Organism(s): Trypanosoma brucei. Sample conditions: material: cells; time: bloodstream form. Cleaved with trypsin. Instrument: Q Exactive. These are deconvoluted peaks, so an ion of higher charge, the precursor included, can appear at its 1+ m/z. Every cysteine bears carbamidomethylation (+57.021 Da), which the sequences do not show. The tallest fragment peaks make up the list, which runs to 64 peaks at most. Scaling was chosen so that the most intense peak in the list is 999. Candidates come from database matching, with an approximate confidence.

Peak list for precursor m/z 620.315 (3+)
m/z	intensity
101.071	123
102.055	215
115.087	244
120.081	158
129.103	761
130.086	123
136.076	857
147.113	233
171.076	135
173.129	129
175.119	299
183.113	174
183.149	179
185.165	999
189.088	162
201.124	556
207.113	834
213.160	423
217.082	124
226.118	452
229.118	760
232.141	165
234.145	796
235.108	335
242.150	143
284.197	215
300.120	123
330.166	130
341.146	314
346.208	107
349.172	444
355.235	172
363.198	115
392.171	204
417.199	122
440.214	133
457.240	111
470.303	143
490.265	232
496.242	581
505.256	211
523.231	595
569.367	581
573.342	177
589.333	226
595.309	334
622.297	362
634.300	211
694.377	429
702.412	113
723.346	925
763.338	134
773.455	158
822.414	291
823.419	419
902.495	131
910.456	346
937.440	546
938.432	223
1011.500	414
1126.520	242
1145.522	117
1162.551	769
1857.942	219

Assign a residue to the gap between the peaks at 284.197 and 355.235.
Subtraction gives 71.038, which matches the residue mass of alanine (A) (71.037).

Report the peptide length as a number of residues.
It contains 17 residues.

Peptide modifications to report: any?
No.

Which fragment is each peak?
175.119 y1, 363.198 y3, 523.231 y4, 622.297 y5, 723.346 y6, 822.414 y7, 937.440 y8, 1162.551 y10, 213.160 b2, 284.197 b3, 355.235 b4, 1145.522 y10-NH3, 185.165 a2, 242.150 AAV internal, 341.146 ENP internal, 440.214 VENP internal, 101.071 imm. Q, 102.055 imm. E

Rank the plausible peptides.
VIAAVENPQDVTVCSTR, 0.99